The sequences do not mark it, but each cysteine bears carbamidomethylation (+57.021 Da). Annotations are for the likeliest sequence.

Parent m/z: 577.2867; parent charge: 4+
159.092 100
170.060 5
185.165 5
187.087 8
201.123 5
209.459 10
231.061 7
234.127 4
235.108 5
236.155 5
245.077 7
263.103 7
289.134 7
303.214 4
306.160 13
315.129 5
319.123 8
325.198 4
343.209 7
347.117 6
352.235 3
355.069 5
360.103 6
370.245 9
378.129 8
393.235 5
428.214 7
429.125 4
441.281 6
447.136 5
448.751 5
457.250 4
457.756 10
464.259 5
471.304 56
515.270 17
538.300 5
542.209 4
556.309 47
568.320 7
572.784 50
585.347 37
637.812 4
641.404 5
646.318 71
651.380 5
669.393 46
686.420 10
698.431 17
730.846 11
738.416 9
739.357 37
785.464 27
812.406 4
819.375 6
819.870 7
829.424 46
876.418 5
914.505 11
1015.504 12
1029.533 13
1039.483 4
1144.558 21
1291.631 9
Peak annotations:
303.214  y2
471.304  y4
236.155  y4 2+
585.347  y5
698.431  y6
785.464  y7
393.235  y7 2+
914.505  y8
457.756  y8 2+
1029.533  y9
515.270  y9 2+
1144.558  y10
572.784  y10 2+
1291.631  y11
646.318  y11 2+
739.357  y12 2+
819.375  y13 2+
370.245  b3
441.281  b4
556.309  b5
669.393  b6
829.424  b7
1015.504  b8
568.320  y5-NH3
448.751  y8-H2O 2+
730.846  y12-NH3 2+
352.235  b3-H2O
538.300  b5-H2O
651.380  b6-H2O
201.123  internal-SL
231.061  internal-DD
235.108  internal-FD-CO
245.077  internal-DE
263.103  internal-FD
315.129  internal-QAD
319.123  internal-CW-CO
325.198  internal-PAR
347.117  internal-CW
360.103  internal-DDE
378.129  internal-FDD
428.214  internal-LQAD
447.136  internal-DDES
159.092  imm. W
819.870  y13 2+ isotope
Peptide: KLQADLCWFDDESLNPARK
Conf.: 0.99
Mods: only the fixed ones
Calculated mass: 2305.1161 Da
Bonds covered: 14 of 18
Source protein: sulfate adenylyltransferase (cysN1, Q0K7F0)
Residues: 331-349
Organism: Cupriavidus necator
Measured neutral mass: 2305.118 Da
Residues whose order the peaks leave open: K1-Q3, P16-A17, R18-K19

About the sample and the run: Species of origin: Cupriavidus necator H16. The study asks how the chemolithoautotroph Cupriavidus necator H16 allocates its proteome across growth conditions. Cells were grown in chemostats limited by fructose, formate, succinate or ammonium, with the dilution (growth) rate raised stepwise from 0.05 to 0.25 per hour. Steady-state proteomes were quantified label-free and used to constrain a resource balance analysis model. Proteins were cut into peptides with trypsin. Fragmentation was carried out by HCD, with Q Exactive HF as the instrument.